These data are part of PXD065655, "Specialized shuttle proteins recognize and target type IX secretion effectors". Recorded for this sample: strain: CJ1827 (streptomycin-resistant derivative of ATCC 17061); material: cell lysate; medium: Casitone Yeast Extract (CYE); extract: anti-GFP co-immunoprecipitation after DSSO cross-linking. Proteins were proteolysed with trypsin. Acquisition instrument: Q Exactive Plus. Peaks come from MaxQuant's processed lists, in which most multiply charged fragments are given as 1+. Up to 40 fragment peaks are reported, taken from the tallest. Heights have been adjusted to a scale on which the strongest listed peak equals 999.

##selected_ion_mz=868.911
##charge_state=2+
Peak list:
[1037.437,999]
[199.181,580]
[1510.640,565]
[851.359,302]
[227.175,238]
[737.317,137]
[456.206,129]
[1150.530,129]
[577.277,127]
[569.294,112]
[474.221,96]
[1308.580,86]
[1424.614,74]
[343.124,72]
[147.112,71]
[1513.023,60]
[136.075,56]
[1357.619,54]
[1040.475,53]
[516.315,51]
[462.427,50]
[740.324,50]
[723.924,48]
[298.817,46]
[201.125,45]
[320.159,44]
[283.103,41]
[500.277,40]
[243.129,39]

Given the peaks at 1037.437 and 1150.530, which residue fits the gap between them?
gap=113.093; residue=leucine or isoleucine (L/I); residue mass=113.084

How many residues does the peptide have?
Length: 15 residues.

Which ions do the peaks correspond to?
147.112 y1, 577.277 y5, 737.317 y6, 851.359 y7, 1037.437 y8, 1150.530 y9, 1308.580 y11, 1510.640 y13, 227.175 b2, 569.294 b6-H2O, 199.181 a2, 201.125 LS internal

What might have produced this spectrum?
ILSDGTIWNC[+57.0215]TVDDK (high, 99%)

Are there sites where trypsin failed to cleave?
No, none.